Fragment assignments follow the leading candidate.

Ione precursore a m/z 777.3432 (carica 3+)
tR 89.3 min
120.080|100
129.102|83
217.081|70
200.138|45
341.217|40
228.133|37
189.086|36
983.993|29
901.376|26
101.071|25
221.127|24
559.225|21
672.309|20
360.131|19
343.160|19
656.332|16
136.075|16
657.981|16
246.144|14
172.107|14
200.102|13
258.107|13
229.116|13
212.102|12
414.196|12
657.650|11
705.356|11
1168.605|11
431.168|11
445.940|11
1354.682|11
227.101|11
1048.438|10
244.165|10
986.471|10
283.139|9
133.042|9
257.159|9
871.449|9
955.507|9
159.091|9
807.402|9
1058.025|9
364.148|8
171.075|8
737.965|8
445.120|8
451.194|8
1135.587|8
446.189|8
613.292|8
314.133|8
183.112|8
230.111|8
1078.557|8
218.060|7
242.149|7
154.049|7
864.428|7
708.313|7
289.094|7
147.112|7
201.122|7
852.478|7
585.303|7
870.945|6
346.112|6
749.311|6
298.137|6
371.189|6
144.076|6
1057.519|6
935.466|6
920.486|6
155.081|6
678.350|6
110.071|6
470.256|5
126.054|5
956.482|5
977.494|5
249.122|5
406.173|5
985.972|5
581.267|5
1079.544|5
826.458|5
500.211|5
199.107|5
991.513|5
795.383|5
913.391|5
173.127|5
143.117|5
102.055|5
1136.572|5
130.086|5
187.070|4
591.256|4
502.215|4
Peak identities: Imm-F = 120.080; y(2)-H2O = 228.133; b(8) = 901.376; a(1) = 101.071; b(5) = 559.225; b(6) = 672.309; b(3) = 360.131; internal LND = 343.160; Imm-Y = 136.075; y(2) = 246.144; a(2) = 172.107; b(2) = 200.102; y(2)-NH3 = 229.116; b(4) = 431.168; b(9) = 1048.438; Imm-C(cam) = 133.042; internal LQE = 371.189; y(3) = 406.173; Imm-E = 102.055; y(5) = 591.256
Proposed sequence: [Carbamidomethyl]-AAC[Carbamidomethyl]AQLNDFLQEYGTQGC[Carbamidomethyl]QV, probability 75% or other, probability 25%

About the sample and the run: Sample: Homo sapiens. Sample conditions: material: blood plasma; clinical group: intubated premature infant with lung injury. The proteins were cleaved with trypsin. Measured on Q Exactive (HCD).